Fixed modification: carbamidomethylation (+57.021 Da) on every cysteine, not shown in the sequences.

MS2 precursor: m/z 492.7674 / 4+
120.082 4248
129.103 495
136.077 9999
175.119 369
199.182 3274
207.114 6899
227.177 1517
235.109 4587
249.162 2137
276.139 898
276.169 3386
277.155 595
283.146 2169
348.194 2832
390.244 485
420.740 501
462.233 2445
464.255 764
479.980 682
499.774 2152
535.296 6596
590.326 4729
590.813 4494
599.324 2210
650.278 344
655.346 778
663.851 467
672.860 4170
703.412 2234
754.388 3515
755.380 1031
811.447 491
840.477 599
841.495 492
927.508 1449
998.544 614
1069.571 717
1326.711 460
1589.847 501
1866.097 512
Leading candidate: AYLIYFQAASHLKGETR, 0.99
Modifications: none | Molecular formula: C91H138N24O25 | Matched intensity: 90% | Cleavages seen: 14 of 16 | From protein: Receptor-type tyrosine-protein phosphatase U (PTPRU, Q92729) | Neutral mass: 1967.040 Da | Order taken from the database: A1-Y2, G14-E15
Peak assignments:
175.119	y_1+
276.169	y_2+
462.233	y_4+
590.326	y_5+
703.412	y_6+
840.477	y_7+
420.740	y_7++
927.508	y_8+
464.255	y_8++
998.544	y_9+
499.774	y_9++
1069.571	y_10+
535.296	y_10++
599.324	y_11++
672.860	y_12++
754.388	y_13++
235.109	b_2+
348.194	b_3+
590.813	y_11-NH3++
1326.711	y_12-H2O+
663.851	y_12-H2O++
207.114	a_2+
199.182	int LI-CO
227.177	int LI
249.162	int YL-CO
277.155	int YL
390.244	int YLI
120.082	imm(F)
136.077	imm(Y)

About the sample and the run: Sample: Homo sapiens. Protease for the digest: trypsin. Fragmentation was carried out by HCD.